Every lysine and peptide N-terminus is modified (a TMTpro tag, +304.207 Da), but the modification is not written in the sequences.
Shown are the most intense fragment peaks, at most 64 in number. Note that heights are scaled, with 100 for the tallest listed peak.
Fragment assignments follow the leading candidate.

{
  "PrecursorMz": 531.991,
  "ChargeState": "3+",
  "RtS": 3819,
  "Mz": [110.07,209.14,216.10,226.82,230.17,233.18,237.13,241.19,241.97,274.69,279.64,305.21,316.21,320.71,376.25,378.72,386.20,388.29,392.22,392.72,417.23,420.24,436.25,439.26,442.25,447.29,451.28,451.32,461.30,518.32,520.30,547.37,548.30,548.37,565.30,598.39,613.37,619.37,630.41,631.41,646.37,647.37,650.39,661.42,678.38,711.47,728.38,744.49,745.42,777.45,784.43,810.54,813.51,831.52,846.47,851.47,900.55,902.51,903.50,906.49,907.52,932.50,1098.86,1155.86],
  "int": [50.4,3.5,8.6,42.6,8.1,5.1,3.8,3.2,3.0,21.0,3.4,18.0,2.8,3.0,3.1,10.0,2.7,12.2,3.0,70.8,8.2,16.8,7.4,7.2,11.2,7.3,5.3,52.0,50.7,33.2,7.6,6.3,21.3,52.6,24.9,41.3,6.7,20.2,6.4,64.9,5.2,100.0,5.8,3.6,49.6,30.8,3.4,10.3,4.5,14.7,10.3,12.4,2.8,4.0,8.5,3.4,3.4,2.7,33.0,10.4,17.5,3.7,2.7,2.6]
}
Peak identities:
110.07: immonium H
305.21: intact tag
392.72: b5^2
420.24: b1
442.25: b6^2
451.32: y1
520.30: a3
548.30: b3
598.39: y2
619.37: a4
647.37: b4
711.47: y3
784.43: b5
810.54: y4
Potential peptides:
- N(+0.98)GAVHVIFK (99%)
Chemical formula: C62[13C]14H122N14[15N]4O18
Theoretical neutral mass: 1592.9536 Da
Matched intensity: 43%
Bond coverage: 7 of 8
Protein match: histidine kinase (B9G79_15510, A0A1Z3NBM1)
Position in protein: 328-336
Measured neutral mass: 1592.951 Da
Order not shown by the fragments: G2-A3

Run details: Protease for the digest: trypsin. Acquisition instrument: Orbitrap Fusion Lumos.